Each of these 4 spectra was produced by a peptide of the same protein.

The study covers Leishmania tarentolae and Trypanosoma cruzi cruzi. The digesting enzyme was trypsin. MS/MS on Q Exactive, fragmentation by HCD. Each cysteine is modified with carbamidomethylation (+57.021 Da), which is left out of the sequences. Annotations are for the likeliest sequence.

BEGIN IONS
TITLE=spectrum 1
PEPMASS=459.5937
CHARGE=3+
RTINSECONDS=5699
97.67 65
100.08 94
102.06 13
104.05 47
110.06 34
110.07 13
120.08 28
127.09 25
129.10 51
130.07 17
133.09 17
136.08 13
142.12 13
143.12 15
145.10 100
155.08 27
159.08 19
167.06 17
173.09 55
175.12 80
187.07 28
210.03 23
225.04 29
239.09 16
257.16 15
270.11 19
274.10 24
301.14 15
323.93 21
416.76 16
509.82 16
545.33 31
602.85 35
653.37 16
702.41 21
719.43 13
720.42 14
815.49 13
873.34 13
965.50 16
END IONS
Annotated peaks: 175.12 = y1, 719.43 = y6, 416.76 = y7++, 509.82 = y9++, 545.33 = y10++, 602.85 = y11++, 653.37 = y12++, 173.09 = b2, 702.41 = y6-NH3, 815.49 = y7-NH3, 155.08 = b2-H2O, 270.11 = b3-H2O, 145.10 = a2, 159.08 = internal AS, 187.07 = internal DA, 274.10 = internal DAS, 120.08 = imm. F
Likeliest peptide: ATDASVLAFAVRR [confident]

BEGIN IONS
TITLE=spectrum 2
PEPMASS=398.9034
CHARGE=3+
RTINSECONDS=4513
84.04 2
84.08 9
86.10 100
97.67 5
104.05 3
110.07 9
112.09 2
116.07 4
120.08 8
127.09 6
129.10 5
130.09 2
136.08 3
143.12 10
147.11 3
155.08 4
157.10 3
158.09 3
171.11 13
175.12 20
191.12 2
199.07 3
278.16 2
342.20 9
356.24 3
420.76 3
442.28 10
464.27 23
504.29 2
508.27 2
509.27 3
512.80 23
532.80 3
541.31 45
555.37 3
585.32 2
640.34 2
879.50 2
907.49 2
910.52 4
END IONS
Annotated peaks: 175.12 = y1, 442.28 = y4, 356.24 = y6++, 420.76 = y7++, 464.27 = y8++, 512.80 = y9++, 342.20 = y9+++, 541.31 = y10++, 171.11 = b2, 640.34 = b6, 907.49 = b9, 158.09 = y1-NH3, 910.52 = y8-NH3, 504.29 = y9-NH3++, 532.80 = y10-NH3++, 143.12 = a2, 879.50 = a9, 127.09 = internal GP-CO, 155.08 = internal GP, 84.04 = imm. E-H2O, 86.10 = imm. L/I, 112.09 = imm. R-NH3
Likeliest peptide: LGPSERLPGLR [confident]

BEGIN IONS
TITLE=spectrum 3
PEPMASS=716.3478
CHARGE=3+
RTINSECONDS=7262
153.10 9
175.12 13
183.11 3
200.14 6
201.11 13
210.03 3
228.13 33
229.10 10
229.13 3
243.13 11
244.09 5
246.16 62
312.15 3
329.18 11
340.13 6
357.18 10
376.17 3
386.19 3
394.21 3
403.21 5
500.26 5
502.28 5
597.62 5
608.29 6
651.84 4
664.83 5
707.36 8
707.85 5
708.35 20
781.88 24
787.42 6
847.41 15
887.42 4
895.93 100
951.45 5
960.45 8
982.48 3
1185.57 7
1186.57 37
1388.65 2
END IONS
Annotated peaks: 175.12 = y1, 403.21 = y3, 502.28 = y4, 787.42 = y6, 394.21 = y6++, 500.26 = y8++, 608.29 = y10++, 664.83 = y11++, 708.35 = y12++, 781.88 = y13++, 847.41 = y14++, 895.93 = y15++, 960.45 = y16++, 228.13 = b3, 357.18 = b4, 386.19 = y3-NH3, 243.13 = y4-NH3++, 982.48 = y8-NH3, 887.42 = y15-NH3++, 951.45 = y16-H2O++, 200.14 = a3, 329.18 = a4, 201.11 = internal PM-CO, 229.10 = internal PM, 376.17 = internal PMF
Likeliest peptide: GGLEPMFSLSEPDREVPMR [confident]

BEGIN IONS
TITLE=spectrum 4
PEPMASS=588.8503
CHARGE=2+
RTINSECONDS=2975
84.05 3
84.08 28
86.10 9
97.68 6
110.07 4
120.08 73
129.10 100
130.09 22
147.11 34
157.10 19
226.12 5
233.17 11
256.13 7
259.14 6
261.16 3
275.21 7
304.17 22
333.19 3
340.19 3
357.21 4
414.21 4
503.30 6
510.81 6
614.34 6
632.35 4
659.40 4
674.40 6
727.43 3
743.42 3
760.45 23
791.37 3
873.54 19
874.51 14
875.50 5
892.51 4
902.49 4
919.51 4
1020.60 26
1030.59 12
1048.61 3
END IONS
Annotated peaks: 147.11 = y1, 275.21 = y2, 503.30 = y4, 659.40 = y5, 760.45 = y6, 873.54 = y7, 1020.60 = y8, 510.81 = y8++, 157.10 = b2, 304.17 = b3, 674.40 = b6, 902.49 = b8, 1030.59 = b9, 130.09 = y1-NH3, 743.42 = y6-NH3, 129.10 = a2, 233.17 = internal FL-CO, 261.16 = internal FL, 84.08 = imm. K-NH3, 86.10 = imm. L/I, 120.08 = imm. F
Likeliest peptide: GVFLTRPMKK [confident]

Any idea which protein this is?
SET domain-containing protein (LtaPh_2111400, A0A640KFW5, Leishmania tarentolae).

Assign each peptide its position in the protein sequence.
LGPSERLPGLR (129-139), GVFLTRPMKK (140-149), ATDASVLAFAVRR (632-644), GGLEPMFSLSEPDREVPMR (662-680).

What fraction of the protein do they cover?
53 of its 751 residues (7%).